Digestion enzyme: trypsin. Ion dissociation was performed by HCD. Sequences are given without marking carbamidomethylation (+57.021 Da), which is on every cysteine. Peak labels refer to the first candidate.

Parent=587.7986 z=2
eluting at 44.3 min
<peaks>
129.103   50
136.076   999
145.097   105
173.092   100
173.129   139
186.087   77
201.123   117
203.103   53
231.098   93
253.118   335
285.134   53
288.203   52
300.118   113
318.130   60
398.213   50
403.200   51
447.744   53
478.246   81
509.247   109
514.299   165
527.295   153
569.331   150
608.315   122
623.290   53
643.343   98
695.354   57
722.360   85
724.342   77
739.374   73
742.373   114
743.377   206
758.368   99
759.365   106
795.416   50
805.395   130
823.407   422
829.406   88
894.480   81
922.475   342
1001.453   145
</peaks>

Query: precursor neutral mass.
1173.583 Da, from (m/z − 1.00728) × 2.

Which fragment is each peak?
253.118 [y_2 +YA] | 201.123 [b_2 +VT] | 509.247 [b_6] | 608.315 [b_7 +V] | 695.354 [b_8 +S] | 823.407 [b_9 +Q] | 922.475 [b_10 +V] | 805.395 [b_9-18] | 403.200 [b_9-18^2+] | 173.129 [a_2] | 795.416 [a_9] | 894.480 [a_10] | 136.076 [imm Y]

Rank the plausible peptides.
VTGGGHVSQVYA
Confidence in the match: 99%

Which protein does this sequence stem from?
Small ribosomal subunit protein uS9 (RPS16A, A0A1D8PCW6, Candida albicans), residues 68 to 79.